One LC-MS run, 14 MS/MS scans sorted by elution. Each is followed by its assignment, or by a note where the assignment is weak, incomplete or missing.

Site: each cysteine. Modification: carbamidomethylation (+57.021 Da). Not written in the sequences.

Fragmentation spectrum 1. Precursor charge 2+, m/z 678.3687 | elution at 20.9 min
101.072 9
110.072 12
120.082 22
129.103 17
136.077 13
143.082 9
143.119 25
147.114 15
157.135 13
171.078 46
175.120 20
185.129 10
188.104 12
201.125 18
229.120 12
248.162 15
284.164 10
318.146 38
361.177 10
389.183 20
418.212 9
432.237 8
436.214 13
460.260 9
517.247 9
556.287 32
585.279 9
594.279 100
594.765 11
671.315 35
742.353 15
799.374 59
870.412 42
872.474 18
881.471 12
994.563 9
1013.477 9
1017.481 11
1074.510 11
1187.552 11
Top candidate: IAELEKTSAEHK (65%)
Explained peaks: 147.114: y1; 185.129: b2; 556.287: b5; 872.474: b8; 129.103: y1-H2O; 157.135: a2; 110.072: Imm-H

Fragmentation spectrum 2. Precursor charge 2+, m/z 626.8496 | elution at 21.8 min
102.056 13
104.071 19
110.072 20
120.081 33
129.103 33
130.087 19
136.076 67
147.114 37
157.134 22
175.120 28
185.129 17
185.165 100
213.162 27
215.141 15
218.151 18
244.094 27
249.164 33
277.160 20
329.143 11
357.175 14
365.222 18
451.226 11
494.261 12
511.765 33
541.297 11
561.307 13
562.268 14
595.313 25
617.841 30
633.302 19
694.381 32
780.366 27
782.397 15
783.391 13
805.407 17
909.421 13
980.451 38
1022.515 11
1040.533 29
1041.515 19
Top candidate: KAFEESLSTLK (60%)
Explained peaks: 147.114: y1; 805.407: b7; 129.103: y1-H2O; 130.087: y1-NH3; 617.841: prec-H2O 2+; 102.056: Imm-E; 120.081: Imm-F

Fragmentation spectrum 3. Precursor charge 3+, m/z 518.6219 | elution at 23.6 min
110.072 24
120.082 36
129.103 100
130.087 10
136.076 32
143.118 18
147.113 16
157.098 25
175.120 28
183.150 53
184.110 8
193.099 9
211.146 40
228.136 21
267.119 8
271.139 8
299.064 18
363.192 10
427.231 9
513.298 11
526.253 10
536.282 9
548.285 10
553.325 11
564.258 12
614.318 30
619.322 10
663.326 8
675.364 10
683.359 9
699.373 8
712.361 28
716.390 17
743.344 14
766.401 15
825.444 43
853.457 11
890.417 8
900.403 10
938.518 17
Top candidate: GVAVGVAFHYHLQR (99%)
PTMs: none | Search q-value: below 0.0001 | Source protein: Low-density lipoprotein receptor-related protein 2 (LRP2, P98164) | Species: Homo sapiens
Explained peaks: 175.120: y1; 553.325: y4; 716.390: y5; 853.457: y6; 427.231: y6 2+; 536.282: y8 2+; 699.373: y12 2+; 157.098: b2; 228.136: b3; 129.103: a2; 110.072: Imm-H; 120.082: Imm-F; 136.076: Imm-Y

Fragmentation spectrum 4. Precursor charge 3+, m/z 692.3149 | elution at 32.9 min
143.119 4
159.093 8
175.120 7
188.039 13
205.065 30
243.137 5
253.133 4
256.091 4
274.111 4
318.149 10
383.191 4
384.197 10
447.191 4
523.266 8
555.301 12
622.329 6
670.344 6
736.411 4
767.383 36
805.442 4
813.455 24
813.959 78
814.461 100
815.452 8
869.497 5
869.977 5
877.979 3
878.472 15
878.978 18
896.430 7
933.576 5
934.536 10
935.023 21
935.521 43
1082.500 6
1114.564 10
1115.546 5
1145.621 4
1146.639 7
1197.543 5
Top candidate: GDTEGTFGLDWEPDSGHVR (90%)
PTMs: none | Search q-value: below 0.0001 | Source protein: Cadherin-16 (CDH16, O75309) | Species: Homo sapiens
Explained peaks: 175.120: y1; 555.301: y5; 767.383: y7; 384.197: y7 2+; 896.430: y8; 1082.500: y9; 1197.543: y10; 256.091: b3-H2O; 159.093: Imm-W

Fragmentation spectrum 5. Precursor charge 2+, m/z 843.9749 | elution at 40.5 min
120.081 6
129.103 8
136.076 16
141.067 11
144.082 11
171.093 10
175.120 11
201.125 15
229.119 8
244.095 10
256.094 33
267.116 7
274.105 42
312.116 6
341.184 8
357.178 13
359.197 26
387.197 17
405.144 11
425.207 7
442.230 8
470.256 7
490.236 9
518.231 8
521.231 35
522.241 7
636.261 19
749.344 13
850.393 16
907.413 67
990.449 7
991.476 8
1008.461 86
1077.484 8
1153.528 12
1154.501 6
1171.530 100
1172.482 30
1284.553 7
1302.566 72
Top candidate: NEIIILANTTNTELK (60%)
Explained peaks: 244.095: b2; 357.178: b3; 470.256: b4; 129.103: y1-H2O
Probably mixed in: GTDIMYTGTLDCWR [z=2] - 175.120: y1; 274.105: b3; 518.231: b5; 521.231: y3; 749.344: y5; 850.393: y6; 907.413: y7; 1008.461: y8; 1302.566: y10

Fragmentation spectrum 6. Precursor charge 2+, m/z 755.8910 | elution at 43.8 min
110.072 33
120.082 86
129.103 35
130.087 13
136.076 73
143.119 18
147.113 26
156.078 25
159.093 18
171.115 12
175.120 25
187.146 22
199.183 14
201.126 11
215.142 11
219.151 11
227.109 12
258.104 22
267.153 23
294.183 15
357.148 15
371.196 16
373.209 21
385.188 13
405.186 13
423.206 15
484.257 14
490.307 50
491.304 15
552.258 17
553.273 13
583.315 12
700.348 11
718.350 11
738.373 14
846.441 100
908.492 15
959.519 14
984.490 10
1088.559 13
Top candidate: FFQELPGSDPVFK (99%)
PTMs: none | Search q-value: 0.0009
Explained peaks: 147.113: y1; 294.183: y2; 490.307: y4; 846.441: y8; 959.519: y9; 1088.559: y10; 423.206: b3; 552.258: b4; 129.103: y1-H2O; 130.087: y1-NH3; 267.153: a2; 371.196: int. QEL; 120.082: Imm-F

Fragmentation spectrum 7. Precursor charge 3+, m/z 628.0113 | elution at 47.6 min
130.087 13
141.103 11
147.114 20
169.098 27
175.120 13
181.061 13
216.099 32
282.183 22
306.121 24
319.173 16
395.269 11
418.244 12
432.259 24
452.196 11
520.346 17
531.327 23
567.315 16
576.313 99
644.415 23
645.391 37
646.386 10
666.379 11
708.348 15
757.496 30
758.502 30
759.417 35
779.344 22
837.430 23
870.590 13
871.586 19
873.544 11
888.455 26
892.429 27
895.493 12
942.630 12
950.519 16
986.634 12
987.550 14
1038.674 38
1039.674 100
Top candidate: IGPEGLVTQVENGGVLGSR (99%)
PTMs: none | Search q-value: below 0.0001 | Source protein: Pyruvate kinase PKLR (PKLR, P30613) | Species: Homo sapiens
Explained peaks: 175.120: y1; 319.173: y3; 432.259: y4; 531.327: y5; 759.417: y8; 888.455: y9; 567.315: b6; 666.379: b7; 895.493: b9
Probably mixed in: SQPAILLLTAAR [z=2] - 216.099: b2; 418.244: y4; 644.415: y6; 757.496: y7; 1038.674: y10

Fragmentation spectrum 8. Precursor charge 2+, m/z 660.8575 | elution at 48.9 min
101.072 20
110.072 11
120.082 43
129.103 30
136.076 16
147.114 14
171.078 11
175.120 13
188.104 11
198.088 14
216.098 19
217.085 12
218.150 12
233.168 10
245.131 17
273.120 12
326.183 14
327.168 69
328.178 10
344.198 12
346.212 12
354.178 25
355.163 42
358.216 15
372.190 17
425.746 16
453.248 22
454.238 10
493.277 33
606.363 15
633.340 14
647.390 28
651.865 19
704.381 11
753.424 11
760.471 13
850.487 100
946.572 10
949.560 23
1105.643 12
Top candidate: SESAWLPVYIR (90%)
PTMs: none | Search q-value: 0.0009 | Source protein: FRAS1-related extracellular matrix protein 1 (FREM1, Q5H8C1) | Species: Homo sapiens
Explained peaks: 175.120: y1; 647.390: y5; 760.471: y6; 217.085: b2; 136.076: Imm-Y
Probably mixed in: QSGVVPFIFQAK [z=2] - 147.114: y1; 216.098: b2; 218.150: y2; 273.120: b3; 372.190: b4; 493.277: y4; 606.363: y5; 753.424: y6; 850.487: y7; 1105.643: y10

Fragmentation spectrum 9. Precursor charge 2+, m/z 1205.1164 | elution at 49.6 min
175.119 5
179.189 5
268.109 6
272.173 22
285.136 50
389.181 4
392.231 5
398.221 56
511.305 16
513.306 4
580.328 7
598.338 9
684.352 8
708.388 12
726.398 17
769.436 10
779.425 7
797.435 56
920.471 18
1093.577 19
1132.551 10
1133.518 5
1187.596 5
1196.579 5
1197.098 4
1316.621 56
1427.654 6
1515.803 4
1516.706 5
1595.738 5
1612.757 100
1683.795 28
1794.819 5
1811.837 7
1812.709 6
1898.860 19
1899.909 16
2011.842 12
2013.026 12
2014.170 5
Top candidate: FHILSQAPAQPSPDMFQLEPR (99%)
PTMs: none | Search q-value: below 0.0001 | Source protein: Cadherin-16 (CDH16, O75309) | Species: Homo sapiens
Explained peaks: 175.119: y1; 272.173: y2; 920.471: y7; 1132.551: y9; 285.136: b2; 398.221: b3; 511.305: b4; 598.338: b5; 726.398: b6; 797.435: b7; 1093.577: b10; 1427.654: y12-NH3; 580.328: b5-H2O; 708.388: b6-H2O; 779.425: b7-H2O; 769.436: a7

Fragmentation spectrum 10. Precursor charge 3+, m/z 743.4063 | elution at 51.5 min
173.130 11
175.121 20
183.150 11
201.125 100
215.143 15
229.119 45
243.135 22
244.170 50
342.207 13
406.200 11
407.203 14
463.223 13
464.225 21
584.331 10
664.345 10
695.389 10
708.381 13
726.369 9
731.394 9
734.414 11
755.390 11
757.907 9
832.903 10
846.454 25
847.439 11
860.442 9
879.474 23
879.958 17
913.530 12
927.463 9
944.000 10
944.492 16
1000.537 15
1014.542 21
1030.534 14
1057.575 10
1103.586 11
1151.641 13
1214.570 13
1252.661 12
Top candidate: DILEGSVVYTHTSGEIGLLPK (90%)
PTMs: none | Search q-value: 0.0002 | Source protein: FRAS1-related extracellular matrix protein 2 (FREM2, Q5SZK8) | Species: Homo sapiens
Explained peaks: 244.170: y2; 913.530: y9; 1151.641: y11; 708.381: y13 2+; 757.907: y14 2+; 879.474: y17 2+; 944.000: y18 2+; 1000.537: y19 2+; 229.119: b2; 342.207: b3; 927.463: b18-H2O 2+; 201.125: a2; 243.135: int. LE

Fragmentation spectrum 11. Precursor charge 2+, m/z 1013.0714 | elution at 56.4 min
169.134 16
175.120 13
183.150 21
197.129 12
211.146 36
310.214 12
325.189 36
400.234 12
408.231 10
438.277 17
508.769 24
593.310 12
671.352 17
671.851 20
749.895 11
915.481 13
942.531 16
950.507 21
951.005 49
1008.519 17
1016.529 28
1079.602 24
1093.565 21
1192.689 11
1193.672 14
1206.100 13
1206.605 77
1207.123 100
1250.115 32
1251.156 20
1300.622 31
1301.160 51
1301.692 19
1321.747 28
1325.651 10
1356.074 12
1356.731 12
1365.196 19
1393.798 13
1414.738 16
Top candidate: LYQDLSLLHANELLLNR (85%); alternatively PINLLSQQMKPGMKRQR (5%)
PTMs: none | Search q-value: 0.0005 | Source protein: Amino acid transporter heavy chain SLC3A1 (SLC3A1, Q07837) | Species: Homo sapiens
Explained peaks, assuming the first: 175.120: y1; 942.531: y8; 1079.602: y9; 1192.689: y10

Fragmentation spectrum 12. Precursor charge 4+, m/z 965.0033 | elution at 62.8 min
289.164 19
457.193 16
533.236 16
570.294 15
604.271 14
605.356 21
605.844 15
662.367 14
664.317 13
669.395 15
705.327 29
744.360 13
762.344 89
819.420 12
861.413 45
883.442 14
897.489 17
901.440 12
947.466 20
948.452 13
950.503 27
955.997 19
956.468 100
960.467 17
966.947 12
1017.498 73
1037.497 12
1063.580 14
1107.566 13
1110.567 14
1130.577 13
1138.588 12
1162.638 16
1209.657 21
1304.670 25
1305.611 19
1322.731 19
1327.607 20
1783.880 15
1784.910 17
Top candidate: VNVTVRPGLAMALSGSTEPCAQLSISSIGVVGTAEDNR (90%)
PTMs: only the fixed ones | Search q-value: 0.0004
Explained peaks: 289.164: y2; 533.236: y4; 604.271: y5; 705.327: y6; 762.344: y7; 861.413: y8; 960.467: y9; 1017.498: y10; 1130.577: y11; 1037.497: y20 2+; 669.395: b6; 1209.657: b12; 1784.910: b36 2+; 744.360: y15-NH3 2+

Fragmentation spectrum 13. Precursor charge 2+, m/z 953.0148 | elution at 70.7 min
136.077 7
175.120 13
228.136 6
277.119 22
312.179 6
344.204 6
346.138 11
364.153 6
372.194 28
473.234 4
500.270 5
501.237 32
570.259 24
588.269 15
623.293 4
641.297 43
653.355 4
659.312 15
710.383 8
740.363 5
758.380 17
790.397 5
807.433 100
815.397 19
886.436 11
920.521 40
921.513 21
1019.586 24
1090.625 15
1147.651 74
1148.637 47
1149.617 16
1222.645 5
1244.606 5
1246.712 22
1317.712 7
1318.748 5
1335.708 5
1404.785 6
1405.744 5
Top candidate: (-17.03)-QLFESAVGAVLPGPMLHR (99%)
PTMs: cyclisation to pyroglutamate on the N-terminus | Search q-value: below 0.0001 | Source protein: Glycerate kinase (GLYCTK, Q8IVS8) | Species: Homo sapiens
Explained peaks: 175.120: y1; 312.179: y2; 653.355: y5; 710.383: y6; 807.433: y7; 920.521: y8; 1019.586: y9; 1090.625: y10; 1147.651: y11; 1246.712: y12; 1404.785: y14; 372.194: b3; 501.237: b4; 588.269: b5; 659.312: b6; 758.380: b7; 815.397: b8; 886.436: b9; 790.397: y7-NH3; 570.259: b5-H2O; 641.297: b6-H2O; 740.363: b7-H2O; 228.136: int. AVG; 277.119: int. FE; 364.153: int. FES

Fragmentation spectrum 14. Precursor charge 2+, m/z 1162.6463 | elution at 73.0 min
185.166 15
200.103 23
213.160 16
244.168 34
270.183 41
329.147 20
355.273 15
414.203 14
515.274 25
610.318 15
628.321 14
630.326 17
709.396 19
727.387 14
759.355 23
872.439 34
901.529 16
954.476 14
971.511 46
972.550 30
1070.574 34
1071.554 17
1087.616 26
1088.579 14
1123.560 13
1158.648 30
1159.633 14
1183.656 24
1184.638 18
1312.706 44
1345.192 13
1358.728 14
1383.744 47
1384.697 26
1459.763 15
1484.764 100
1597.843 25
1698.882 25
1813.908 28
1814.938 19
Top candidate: VLGLQDTITAELVVIEDAAEPK (99%)
PTMs: none | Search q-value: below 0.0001 | Source protein: Paralemmin-1 (PALM, O75781) | Species: Homo sapiens
Explained peaks: 244.168: y2; 515.274: y5; 759.355: y7; 872.439: y8; 971.511: y9; 1070.574: y10; 1183.656: y11; 1312.706: y12; 1383.744: y13; 1484.764: y14; 1597.843: y15; 213.160: b2; 270.183: b3; 727.387: b7; 954.476: y9-NH3; 709.396: b7-H2O; 185.166: a2

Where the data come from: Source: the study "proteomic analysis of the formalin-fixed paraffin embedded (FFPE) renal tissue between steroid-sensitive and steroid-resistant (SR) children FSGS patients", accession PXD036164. This sample is of Homo sapiens origin. Experimental condition: material: kidney biopsy, formalin-fixed paraffin-embedded; clinical group: focal segmental glomerulosclerosis (children). Proteins were cut into peptides with trypsin. Acquisition: HCD on Q Exactive HF.